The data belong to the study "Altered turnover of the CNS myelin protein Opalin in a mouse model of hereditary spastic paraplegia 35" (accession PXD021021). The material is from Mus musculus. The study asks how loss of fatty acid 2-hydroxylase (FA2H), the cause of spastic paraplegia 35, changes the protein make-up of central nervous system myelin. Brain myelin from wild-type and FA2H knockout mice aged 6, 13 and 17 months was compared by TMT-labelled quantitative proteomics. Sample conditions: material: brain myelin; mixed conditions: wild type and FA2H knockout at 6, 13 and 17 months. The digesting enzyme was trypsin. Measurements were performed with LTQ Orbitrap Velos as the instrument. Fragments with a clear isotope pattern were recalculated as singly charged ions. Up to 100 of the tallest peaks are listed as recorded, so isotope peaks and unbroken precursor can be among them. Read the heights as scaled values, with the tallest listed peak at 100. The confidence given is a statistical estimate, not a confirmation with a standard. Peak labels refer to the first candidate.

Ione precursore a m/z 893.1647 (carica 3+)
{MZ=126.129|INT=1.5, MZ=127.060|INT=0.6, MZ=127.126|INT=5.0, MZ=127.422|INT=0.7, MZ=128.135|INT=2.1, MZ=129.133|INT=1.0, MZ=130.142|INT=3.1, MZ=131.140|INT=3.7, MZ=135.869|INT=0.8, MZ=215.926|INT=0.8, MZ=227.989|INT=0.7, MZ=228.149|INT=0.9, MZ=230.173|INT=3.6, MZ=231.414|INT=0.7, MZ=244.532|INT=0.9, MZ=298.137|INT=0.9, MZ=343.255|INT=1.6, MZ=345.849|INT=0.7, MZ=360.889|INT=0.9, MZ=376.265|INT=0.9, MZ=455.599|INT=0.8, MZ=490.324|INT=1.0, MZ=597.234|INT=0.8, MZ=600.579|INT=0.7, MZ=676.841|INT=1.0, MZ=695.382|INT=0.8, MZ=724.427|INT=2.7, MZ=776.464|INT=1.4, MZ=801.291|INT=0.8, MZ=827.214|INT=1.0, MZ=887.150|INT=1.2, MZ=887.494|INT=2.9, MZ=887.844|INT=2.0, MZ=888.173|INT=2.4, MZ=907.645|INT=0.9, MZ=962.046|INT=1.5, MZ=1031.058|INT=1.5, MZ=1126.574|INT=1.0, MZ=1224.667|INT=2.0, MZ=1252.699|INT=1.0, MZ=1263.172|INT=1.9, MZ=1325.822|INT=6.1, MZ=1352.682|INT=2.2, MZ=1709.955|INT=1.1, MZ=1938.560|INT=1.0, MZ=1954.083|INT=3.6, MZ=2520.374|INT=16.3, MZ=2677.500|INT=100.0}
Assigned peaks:
reporter ion 126.129
reporter ion 127.126
reporter ion 128.135
reporter ion 129.133
reporter ion 130.142
reporter ion 131.140
tag ion 230.173
b1 343.255
y2 490.324
y9(2+) 676.841
y4 724.427
b9(2+) 776.464
p-NH3(3+) 887.494
b7 1325.822
y9 1352.682
y10 1709.955
b12 1954.083
p 2677.500
First choice: [+229.1629]-LQFHNVK[+229.1629]PEC[+71.0371]LDAYNK[+229.1629]
Reliability: 90%
Mods: a TMT 6/10/11-plex tag on the N-terminus, a TMT 6/10/11-plex tag on K7, propionamide on C10 and a TMT 6/10/11-plex tag on K16
Calculated monoisotopic mass: 2676.4666 Da
Precursor mass error: +2.1 ppm
Share of listed intensity explained: 75%
Bond coverage: 6 of 15
Source protein: Protein NipSnap homolog 2 (Nipsnap2, O55126)
Location: 71-86
Order taken from the database: Q2-V6, P8-E9, C10-D12, A13-Y14, N15-K16